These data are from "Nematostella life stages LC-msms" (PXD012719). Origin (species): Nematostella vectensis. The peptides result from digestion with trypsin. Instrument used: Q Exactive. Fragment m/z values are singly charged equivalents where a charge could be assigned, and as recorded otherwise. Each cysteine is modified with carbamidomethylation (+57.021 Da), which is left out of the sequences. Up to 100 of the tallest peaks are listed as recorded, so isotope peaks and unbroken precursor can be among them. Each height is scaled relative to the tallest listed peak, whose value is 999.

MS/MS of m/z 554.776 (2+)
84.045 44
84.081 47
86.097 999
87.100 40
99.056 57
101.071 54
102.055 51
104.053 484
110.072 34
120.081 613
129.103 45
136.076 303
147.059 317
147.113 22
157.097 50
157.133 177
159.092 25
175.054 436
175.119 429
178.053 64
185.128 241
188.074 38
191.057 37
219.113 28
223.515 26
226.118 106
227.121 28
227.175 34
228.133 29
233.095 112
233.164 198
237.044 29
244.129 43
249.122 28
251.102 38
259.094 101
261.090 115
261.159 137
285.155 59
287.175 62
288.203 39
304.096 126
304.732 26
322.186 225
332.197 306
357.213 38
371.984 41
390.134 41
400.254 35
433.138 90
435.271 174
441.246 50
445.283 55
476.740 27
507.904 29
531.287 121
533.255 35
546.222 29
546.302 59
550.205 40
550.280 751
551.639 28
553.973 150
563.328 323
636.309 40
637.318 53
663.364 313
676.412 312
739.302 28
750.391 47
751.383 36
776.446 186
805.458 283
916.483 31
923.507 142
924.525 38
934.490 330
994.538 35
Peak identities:
E-H2O immonium	84.045
L/I immonium	86.097
L/I immonium isotope	87.100
Q immonium	101.071
E immonium	102.055
M immonium	104.053
F immonium	120.081
a1+	147.059
b1+	175.054
y1+	175.119
int LF-CO	233.164
int EE	259.094
int LF	261.159
b2+	304.096
y2+	322.186
b3+	433.138
y3+	435.271
b4+	546.222
y4-NH3+	546.302
y4+	563.328
y5+	676.412
y6+	805.458
y7-H2O+	916.483
y7+	934.490
Rank 1: (carb)-MEELQLFR
Assignment confidence: very likely
Modified residues: carbamylation on the N-terminus
Formula: C48H77N13O15S
Matched intensity: 56%
Cleavages seen: 7 of 7
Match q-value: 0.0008
Protein: vesicle-fusing ATPase (NEMVEDRAFT_v1g190325, A7SJ61)
Position in protein: 41-48
Measured neutral mass: 1107.537 Da
Stretches of unproven order: none